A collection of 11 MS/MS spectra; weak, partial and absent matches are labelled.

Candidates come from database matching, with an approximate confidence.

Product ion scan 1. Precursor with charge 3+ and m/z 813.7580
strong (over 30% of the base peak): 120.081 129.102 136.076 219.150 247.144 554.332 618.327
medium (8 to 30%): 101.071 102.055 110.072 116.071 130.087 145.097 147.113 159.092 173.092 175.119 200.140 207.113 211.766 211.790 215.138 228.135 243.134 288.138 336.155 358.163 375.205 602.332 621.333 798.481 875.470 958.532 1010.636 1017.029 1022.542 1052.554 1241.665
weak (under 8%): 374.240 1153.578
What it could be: not identified

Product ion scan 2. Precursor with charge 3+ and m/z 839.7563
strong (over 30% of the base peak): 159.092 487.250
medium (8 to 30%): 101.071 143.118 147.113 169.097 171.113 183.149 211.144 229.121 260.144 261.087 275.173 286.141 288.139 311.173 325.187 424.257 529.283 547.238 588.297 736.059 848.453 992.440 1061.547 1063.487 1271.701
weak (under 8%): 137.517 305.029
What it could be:
1. IC[+71.0371]QLMTGQGGWPLNVFITPDQK	good
Explained peaks: [(101.071, "immonium Q"), (147.113, "y1"), (159.092, "immonium W"), (183.149, "int PL-CO"), (211.144, "int PL"), (260.144, "a2"), (275.173, "y2"), (286.141, "y5-NH3++"), (288.139, "b2"), (325.187, "int PLN"), (424.257, "int PLNV"), (487.250, "y4"), (529.283, "b4"), (547.238, "int C[+71.0371]QLM"), (588.297, "y5"), (848.453, "y7"), (1061.547, "y9"), (1271.701, "y11")]

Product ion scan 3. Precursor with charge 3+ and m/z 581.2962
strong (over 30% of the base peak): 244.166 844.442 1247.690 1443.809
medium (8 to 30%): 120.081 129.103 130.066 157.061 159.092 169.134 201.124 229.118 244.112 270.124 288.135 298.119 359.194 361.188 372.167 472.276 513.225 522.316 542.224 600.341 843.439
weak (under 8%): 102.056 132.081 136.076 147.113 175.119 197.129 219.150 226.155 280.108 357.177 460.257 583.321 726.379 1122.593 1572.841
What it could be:
1. DLDYIIATDHPAE(+14.02)VR	speculative
2. DLDYIIATD(+14.02)HPAEVR	speculative
Explained peaks, taking the likeliest candidate: [(136.076, "immonium Y"), (175.119, "y1"), (201.124, "a2"), (229.118, "b2"), (1122.593, "y10")]

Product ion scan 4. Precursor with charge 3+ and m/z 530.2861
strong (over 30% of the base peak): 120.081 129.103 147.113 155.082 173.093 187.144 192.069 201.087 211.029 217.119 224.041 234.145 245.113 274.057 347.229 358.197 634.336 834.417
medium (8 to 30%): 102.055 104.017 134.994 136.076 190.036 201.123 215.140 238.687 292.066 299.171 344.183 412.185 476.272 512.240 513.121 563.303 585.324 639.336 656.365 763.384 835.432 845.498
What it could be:
1. TE(+14.02)LINAVAEASELSK	good
Explained peaks: [(102.055, "immonium E"), (129.103, "y1-H2O"), (147.113, "y1"), (217.119, "a2"), (234.145, "y2"), (245.113, "b2"), (299.171, "int INA"), (347.229, "y3"), (358.197, "b3"), (476.272, "y4"), (563.303, "y5"), (585.324, "b5"), (634.336, "y6"), (639.336, "b6-NH3"), (656.365, "b6"), (763.384, "y7"), (834.417, "y8")]

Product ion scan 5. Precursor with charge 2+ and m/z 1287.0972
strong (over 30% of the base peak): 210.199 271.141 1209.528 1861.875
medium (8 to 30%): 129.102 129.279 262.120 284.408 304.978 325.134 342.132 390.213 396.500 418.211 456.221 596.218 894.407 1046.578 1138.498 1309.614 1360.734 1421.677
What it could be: not identified

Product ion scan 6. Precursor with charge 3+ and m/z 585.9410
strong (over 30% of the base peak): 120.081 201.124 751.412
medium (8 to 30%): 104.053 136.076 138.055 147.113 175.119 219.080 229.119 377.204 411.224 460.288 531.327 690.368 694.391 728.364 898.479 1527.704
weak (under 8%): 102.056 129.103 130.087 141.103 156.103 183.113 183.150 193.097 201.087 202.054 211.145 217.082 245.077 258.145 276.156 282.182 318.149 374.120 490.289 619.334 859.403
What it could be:
1. DIDEEVETLAELTEK with a sodium ion in place of a proton (+21.982 Da) (unlocalised)	good
Explained peaks: [(102.056, "immonium E"), (129.103, "y1-H2O"), (130.087, "y1-NH3"), (147.113, "y1"), (201.124, "a2"), (229.119, "b2"), (258.145, "y2-H2O"), (276.156, "y2"), (377.204, "y3"), (490.289, "y4"), (619.334, "y5"), (690.368, "y6"), (1527.704, "y13")]

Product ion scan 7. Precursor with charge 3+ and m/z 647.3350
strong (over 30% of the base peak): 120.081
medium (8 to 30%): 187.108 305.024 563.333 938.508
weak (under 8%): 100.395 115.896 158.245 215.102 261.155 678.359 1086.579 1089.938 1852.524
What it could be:
1. DVQGQDVLFFIDNIFR(+14.02)	speculative
2. DVQGQDVLFFID(+14.02)NIFR	speculative
Explained peaks, taking the likeliest candidate: [(120.081, "immonium F"), (187.108, "a2"), (215.102, "b2"), (563.333, "y4"), (678.359, "y5"), (938.508, "y7")]

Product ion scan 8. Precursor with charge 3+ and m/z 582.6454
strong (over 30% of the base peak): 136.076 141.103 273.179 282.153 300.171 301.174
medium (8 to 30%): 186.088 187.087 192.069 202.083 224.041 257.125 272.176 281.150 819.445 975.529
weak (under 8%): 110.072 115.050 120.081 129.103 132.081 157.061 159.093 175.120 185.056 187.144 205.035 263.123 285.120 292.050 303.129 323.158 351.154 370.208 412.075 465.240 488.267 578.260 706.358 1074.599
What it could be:
1. SNTLANAVGVLKEE(+14.02)MR	tentative
2. SNTLANAVGVLKE(+14.02)EMR	tentative
Explained peaks, taking the likeliest candidate: [(175.120, "y1"), (185.056, "b2-NH3"), (202.083, "b2"), (285.120, "b3-H2O"), (303.129, "b3"), (488.267, "y8++"), (578.260, "y4"), (706.358, "y5"), (819.445, "y6"), (975.529, "y8"), (1074.599, "y9")]

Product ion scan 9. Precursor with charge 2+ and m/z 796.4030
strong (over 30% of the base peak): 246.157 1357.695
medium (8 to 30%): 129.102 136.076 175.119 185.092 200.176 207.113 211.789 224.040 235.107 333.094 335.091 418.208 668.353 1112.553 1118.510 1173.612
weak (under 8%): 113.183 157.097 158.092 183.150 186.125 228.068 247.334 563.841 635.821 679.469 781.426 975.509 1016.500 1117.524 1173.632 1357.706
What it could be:
1. YAPSPTGHLHIGN(+0.98)AR	firm
Explained peaks: [(136.076, "immonium Y"), (157.097, "int PS-CO"), (158.092, "y1-NH3"), (175.119, "y1"), (185.092, "int PS"), (207.113, "a2"), (235.107, "b2"), (246.157, "y2"), (418.208, "y4"), (668.353, "y6"), (781.426, "y7"), (975.509, "y9"), (1173.612, "y11"), (1357.695, "y13")]

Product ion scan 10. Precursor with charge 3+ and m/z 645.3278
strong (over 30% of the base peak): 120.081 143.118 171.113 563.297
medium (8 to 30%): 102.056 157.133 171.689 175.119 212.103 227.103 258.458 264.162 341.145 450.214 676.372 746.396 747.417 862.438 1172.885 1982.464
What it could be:
1. GIEPNESVVFDAILM(+15.99)QR	good
Explained peaks: [(102.056, "immonium E"), (120.081, "immonium F"), (143.118, "a2"), (171.113, "b2"), (175.119, "y1"), (212.103, "int PN"), (227.103, "int EP"), (341.145, "int EPN"), (450.214, "y3"), (563.297, "y4"), (747.417, "y6"), (862.438, "y7")]

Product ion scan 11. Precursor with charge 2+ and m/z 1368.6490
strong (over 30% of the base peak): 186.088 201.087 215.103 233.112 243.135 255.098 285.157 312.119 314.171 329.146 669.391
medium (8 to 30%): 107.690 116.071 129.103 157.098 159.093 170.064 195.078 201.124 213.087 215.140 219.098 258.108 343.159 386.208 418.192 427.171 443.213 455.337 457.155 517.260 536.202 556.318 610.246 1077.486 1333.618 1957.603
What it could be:
1. LEAEGYDWIKQELGIEDETVGQE(+14.02)A	speculative
Explained peaks: [(159.093, "immonium W"), (215.103, "y2-H2O"), (215.140, "a2"), (233.112, "y2"), (243.135, "b2"), (258.108, "int AEG"), (285.157, "int VGQ"), (314.171, "b3"), (329.146, "int GQE(+14.02)"), (343.159, "y3-H2O"), (418.192, "y4"), (443.213, "b4"), (517.260, "y5"), (1077.486, "b9")]

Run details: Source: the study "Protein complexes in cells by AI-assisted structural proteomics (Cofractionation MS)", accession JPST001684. Species: Bacillus subtilis subsp. subtilis str. 168. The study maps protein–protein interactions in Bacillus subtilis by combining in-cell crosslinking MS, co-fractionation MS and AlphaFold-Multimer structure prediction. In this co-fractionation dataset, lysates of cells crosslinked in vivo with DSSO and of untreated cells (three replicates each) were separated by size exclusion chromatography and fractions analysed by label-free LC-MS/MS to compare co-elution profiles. Digestion enzyme: trypsin. MS used: Q Exactive.